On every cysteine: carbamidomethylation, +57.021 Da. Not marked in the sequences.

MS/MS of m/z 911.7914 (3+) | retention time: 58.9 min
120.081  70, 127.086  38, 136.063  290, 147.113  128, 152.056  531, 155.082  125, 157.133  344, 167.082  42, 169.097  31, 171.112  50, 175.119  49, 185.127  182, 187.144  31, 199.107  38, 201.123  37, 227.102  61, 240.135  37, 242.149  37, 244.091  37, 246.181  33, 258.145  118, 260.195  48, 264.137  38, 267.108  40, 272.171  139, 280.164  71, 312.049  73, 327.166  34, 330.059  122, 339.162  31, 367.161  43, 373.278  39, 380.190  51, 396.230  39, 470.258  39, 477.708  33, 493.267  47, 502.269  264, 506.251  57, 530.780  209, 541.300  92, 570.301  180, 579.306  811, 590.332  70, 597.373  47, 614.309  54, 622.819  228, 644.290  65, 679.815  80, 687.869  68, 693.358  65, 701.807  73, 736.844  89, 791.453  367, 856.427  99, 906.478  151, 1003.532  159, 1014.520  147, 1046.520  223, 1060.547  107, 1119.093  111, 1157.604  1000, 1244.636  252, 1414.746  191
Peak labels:
127.09 → int. PG-CO
147.11 → y1
155.08 → int. PG
157.13 → a2
171.11 → int. IG
185.13 → b2
187.14 → y3(2+)
201.12 → int. LS
240.14 → int. LGS-H2O
242.15 → b3
244.09 → int. GEG
258.15 → int. LGS
260.20 → y2
367.16 → int. PGPN(+0.98)
373.28 → y3
396.23 → y7(2+)
493.27 → y9-H2O(2+)
502.27 → y9(2+)
530.78 → y10(2+)
570.30 → y11-H2O(2+)
579.31 → y11(2+)
597.37 → y5
614.31 → y12-NH3(2+)
622.82 → y12(2+)
791.45 → y7
906.48 → y8
1003.53 → y9
1014.52 → y21(2+)
1060.55 → y10
1157.60 → y11
1244.64 → y12
1414.75 → y14
Top hit: AIGS(+79.97)SPLGSGEGLLGLSPGPN(+0.98)GHSHLLK [0.25]

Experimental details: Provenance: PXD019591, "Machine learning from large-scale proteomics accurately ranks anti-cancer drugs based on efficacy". organism=Homo sapiens. Recorded for this sample: material: cancer cell line. The peptides come from proteins digested with trypsin. What were the spectra measured on? Q Exactive Plus.